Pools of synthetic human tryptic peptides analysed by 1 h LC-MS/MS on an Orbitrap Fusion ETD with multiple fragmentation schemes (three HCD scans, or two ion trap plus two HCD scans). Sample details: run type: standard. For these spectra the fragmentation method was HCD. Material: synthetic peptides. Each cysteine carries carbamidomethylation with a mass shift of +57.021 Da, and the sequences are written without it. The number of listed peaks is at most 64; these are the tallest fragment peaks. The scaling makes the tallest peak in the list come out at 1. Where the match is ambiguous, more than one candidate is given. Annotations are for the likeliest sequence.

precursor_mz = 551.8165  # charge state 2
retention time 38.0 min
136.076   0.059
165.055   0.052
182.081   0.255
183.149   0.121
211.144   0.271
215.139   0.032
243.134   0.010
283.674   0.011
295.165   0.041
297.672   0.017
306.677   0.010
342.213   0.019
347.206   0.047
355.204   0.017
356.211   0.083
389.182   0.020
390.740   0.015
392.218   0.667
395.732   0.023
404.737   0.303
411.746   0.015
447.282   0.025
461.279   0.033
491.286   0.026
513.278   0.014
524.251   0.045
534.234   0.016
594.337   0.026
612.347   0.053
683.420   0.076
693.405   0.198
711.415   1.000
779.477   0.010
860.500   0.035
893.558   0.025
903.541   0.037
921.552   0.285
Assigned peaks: b6 711.415, y3 392.218, b7++ 404.737, b8 921.552, int PL 211.144, y1 182.081, b6-H2O 693.405, int PL-CO 183.149, b6++ 356.211, a6 683.420, imm Y 136.076, b5 612.347, b6-H2O++ 347.206, y2 295.165, b8-H2O 903.541, y7 860.500, b8++ 461.279, a2 215.139, y4 491.286, b5-H2O 594.337, a8 893.558, b7-H2O++ 395.732, b5-H2O++ 297.672, b4 513.278, b5++ 306.677, b2 243.134
Putative IDs:
- EINRVVPLY	99%
Matched intensity: 94%; Neutral mass: 1101.618 Da; Residues the ladder does not order: E1-I2, N3-R4